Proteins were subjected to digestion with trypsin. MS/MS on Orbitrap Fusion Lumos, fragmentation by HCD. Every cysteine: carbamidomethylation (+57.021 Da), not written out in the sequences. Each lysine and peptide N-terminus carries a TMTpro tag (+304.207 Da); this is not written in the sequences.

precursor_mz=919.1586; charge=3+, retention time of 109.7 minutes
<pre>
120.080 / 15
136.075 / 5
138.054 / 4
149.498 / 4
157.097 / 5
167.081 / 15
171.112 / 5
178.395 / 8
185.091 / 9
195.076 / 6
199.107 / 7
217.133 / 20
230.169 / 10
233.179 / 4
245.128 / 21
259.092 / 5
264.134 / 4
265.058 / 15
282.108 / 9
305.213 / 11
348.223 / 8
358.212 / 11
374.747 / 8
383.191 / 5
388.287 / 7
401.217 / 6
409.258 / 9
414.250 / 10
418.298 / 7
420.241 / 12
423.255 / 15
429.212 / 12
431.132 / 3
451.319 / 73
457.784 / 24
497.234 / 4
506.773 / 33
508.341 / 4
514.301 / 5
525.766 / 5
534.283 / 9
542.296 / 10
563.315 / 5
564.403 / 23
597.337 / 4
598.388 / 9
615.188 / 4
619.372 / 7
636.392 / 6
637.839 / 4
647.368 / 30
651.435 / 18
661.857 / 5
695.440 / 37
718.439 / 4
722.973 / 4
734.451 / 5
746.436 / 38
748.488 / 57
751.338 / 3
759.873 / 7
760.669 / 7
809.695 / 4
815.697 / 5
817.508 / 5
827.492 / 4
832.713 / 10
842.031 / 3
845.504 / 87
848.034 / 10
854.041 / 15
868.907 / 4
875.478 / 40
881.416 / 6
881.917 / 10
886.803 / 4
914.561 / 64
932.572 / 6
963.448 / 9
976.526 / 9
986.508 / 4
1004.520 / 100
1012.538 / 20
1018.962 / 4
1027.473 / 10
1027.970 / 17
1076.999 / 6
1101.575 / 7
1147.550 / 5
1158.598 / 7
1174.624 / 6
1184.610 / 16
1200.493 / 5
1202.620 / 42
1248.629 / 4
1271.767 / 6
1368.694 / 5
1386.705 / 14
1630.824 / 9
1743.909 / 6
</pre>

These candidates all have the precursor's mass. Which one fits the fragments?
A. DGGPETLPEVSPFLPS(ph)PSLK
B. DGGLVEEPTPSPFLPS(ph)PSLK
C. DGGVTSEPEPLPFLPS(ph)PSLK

Candidate B. A count of matched b and y ions gives 13 for A, 19 for B and 13 for C.

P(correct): 90%
Fragment annotation: 120.08 = Imm-F, 157.10 = PS-CO internal, 167.08 = PS-H2O internal, 171.11 = GL internal, 185.09 = PS internal, 199.11 = PT internal, 217.13 = PF-CO internal, 245.13 = PF internal, 259.09 = EE internal, 265.06 = PS(ph) internal, 305.21 = whole tag, 358.21 = PFL internal, 374.75 = y_4²⁺, 383.19 = PTPS internal, 409.26 = y_5-H3PO4²⁺, 420.24 = b_1, 429.21 = PSPF internal, 451.32 = y_1, 457.78 = y_6-H3PO4²⁺, 506.77 = y_6²⁺, 534.28 = b_3, 542.30 = PSPFL internal, 563.32 = y_7²⁺, 564.40 = y_2, 619.37 = a_4, 636.39 = y_9-H3PO4²⁺, 647.37 = b_4, 651.44 = y_3, 718.44 = a_5, 746.44 = b_5, 748.49 = y_4, 817.51 = y_5-H3PO4, 875.48 = b_6, 914.56 = y_6-H3PO4, 976.53 = a_7, 986.51 = b_7-H2O, 1004.52 = b_7, 1012.54 = y_6, 1101.58 = b_8, 1174.62 = a_9, 1184.61 = b_9-H2O, 1202.62 = b_9, 1271.77 = y_9-H3PO4, 1368.69 = b_11-H2O, 1386.71 = b_11, 1630.82 = b_13, 1743.91 = b_14